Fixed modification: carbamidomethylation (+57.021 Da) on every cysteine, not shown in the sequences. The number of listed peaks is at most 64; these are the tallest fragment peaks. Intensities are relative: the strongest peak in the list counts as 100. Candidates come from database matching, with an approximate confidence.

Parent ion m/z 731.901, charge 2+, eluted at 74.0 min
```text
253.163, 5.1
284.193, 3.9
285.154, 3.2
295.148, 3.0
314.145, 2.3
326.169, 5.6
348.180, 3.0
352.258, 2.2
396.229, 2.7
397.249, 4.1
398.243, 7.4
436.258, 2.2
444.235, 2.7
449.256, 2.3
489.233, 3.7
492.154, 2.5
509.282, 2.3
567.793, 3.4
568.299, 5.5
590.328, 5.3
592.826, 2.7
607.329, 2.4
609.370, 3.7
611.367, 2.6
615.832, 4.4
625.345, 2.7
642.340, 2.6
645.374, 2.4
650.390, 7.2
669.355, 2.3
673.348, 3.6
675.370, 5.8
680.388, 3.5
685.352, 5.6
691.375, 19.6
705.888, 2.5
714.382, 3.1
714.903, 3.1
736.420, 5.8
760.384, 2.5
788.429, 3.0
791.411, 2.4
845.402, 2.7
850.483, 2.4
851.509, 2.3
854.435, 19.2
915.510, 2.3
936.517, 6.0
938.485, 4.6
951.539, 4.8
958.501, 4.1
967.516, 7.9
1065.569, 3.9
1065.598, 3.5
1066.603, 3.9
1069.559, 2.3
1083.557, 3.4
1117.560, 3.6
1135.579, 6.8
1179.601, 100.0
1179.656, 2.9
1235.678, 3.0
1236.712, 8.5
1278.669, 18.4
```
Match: LAVPDLYTLTNSR 0.99
Chemical formula: C65H107N17O21; Explained intensity: 50%; Backbone bonds with an ion: 7 of 12; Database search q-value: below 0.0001; Observed mass: 1461.787 Da; Residues the ladder does not order: P4-D5, L9-R13
Fragment assignments: [(284.193, "b3"), (326.169, "internal-PDL"), (489.233, "internal-PDLY"), (590.328, "y5"), (609.370, "b6"), (675.370, "y12++"), (691.375, "y6"), (854.435, "y7"), (967.516, "y8"), (1179.601, "y10"), (1278.669, "y11")]
Another precursor seems to contribute: NLGLNTTVNYILK (2+), giving b3 285.154, b4 398.243, y5 650.390, b7 714.382, y9 1065.598

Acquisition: Taxon: Flavobacterium johnsoniae. Experimental condition: medium: CYE medium. Proteins were digested with trypsin. MS/MS acquired on timsTOF Pro.